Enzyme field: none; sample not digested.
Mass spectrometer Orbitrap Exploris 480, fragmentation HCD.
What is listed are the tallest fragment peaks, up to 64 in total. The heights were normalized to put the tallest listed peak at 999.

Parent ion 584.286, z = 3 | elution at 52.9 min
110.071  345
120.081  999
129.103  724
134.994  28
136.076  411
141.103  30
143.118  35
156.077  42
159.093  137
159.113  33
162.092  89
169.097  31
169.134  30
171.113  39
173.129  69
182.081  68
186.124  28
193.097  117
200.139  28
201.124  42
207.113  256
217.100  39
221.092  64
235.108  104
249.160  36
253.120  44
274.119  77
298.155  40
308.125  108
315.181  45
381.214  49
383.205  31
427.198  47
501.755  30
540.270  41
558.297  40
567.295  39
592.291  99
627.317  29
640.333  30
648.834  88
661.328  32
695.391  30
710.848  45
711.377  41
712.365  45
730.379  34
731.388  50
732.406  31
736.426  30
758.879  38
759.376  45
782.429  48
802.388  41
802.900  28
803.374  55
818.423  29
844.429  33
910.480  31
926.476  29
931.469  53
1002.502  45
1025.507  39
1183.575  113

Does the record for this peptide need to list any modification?
Modifications to report: none.

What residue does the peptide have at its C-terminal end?
Residue: tyrosine (Y).

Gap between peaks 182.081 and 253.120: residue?
Gap 71.039: alanine (A), residue mass 71.037.

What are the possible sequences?
FSGYLGTDQSKWKAY (0.99)

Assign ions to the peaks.
182.08 [y1]; 253.12 [y2]; 381.21 [y3]; 567.30 [y4]; 695.39 [y5]; 782.43 [y6]; 910.48 [y7]; 1025.51 [y8]; 1183.58 [y10]; 592.29 [y10(2+)]; 648.83 [y11(2+)]; 758.88 [y13(2+)]; 802.39 [y14(2+)]; 235.11 [b2]; 383.21 [y6-NH3(2+)]; 217.10 [b2-H2O]; 274.12 [b3-H2O]; 207.11 [a2]; 143.12 [internal LG-CO]; 171.11 [internal LG]; 193.10 [internal GY-CO]; 200.14 [internal KA]; 221.09 [internal GY]; 308.13 [internal SGY]; 315.18 [internal KW]; 120.08 [Imm-F]; 136.08 [Imm-Y]; 159.09 [Imm-W]; 759.38 [y13(2+) 13C]

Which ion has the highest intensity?
m/z 120.081 is labelled Imm-F, which refers to the immonium ion of phenylalanine.